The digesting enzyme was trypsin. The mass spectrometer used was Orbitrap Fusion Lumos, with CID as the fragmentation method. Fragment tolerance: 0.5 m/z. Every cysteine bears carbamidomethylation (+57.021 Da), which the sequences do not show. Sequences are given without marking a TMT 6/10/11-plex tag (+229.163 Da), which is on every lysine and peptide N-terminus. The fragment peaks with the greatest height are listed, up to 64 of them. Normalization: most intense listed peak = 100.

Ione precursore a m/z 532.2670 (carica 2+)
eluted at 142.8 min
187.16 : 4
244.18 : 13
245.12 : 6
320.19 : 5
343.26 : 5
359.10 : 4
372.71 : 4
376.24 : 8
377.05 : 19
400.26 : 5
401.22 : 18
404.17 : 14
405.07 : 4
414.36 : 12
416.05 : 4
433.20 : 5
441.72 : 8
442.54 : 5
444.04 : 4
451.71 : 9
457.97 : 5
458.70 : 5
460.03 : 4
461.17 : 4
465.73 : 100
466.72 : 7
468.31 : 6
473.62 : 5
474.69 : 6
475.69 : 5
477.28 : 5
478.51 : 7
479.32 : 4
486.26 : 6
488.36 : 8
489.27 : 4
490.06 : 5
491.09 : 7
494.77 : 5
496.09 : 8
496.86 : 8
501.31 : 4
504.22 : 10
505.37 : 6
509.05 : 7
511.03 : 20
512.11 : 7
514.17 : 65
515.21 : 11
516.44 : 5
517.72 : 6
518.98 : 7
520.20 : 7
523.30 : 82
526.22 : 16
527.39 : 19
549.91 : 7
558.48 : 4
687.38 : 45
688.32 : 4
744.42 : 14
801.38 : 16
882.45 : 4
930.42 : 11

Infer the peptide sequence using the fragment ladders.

Precursor: m/z 532.2670; charge: 2+; neutral mass: 1062.519 Da.

We read the b series from the N-terminus, starting from a proton (1.007):
b1 343.26: +342.25 = L/I with the terminal +229.16
b2 414.36: +71.10 = A
b3 527.39: +113.03 = L/I
b4 687.38: +159.99 = C(+57.02)
b5 744.42: +57.04 = G
b6 801.38: +56.96 = G
b7 930.42: +129.04 = E
(MH+ - H2O) less the final b ion: 115.10 = D

This spectrum was matched to LALCGGED, which has a computed mass of 1062.522 Da. The steps do not tell L from I, so the letters chosen there are not shown by the ladders.

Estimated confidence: firm
Labelled peaks: [(320.19, "y3"), (343.26, "b1"), (359.10, "y4-H2O"), (377.05, "y4"), (414.36, "b2"), (523.30, "prec-H2O++"), (527.39, "b3"), (687.38, "b4"), (688.32, "b4 iso1"), (744.42, "b5"), (801.38, "b6"), (930.42, "b7")]